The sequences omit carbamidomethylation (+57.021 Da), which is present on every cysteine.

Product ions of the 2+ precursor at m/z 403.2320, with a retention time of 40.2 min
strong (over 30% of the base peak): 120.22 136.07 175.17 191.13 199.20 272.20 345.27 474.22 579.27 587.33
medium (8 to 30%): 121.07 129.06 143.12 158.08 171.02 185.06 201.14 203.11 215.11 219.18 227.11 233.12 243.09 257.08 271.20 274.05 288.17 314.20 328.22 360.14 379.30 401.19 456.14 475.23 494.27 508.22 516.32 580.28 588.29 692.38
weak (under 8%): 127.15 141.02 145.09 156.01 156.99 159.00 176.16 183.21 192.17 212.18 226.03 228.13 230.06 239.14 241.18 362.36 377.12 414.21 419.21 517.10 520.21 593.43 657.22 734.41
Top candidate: AFLEAVR 99%
Modified residues: none | Formula: C37H60N10O10 | Mass error: +0.1 ppm | Explained intensity: 47% | Order taken from the database: A5-V6
Explained peaks:
mz,ion
120.22,imm F
158.08,y1-17
175.17,y1
191.13,a2
201.14,b2-18
219.18,b2
314.20,b3-18
328.22,y3-17
345.27,y3
474.22,y4
475.23,y4 13C
587.33,y5
588.29,y5 13C
734.41,y6

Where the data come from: Organism: Mycolicibacterium smegmatis. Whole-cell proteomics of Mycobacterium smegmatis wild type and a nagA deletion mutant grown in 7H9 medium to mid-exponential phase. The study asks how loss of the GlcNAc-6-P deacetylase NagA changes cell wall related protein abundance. The sample: material: whole cells; medium: Middlebrook 7H9; time: mid-exponential phase (OD600 0.8); genotype: nagA deletion mutant. enzyme=trypsin. Spectra were acquired on Orbitrap Fusion. MS2 resolution: low (0.5 m/z tolerance).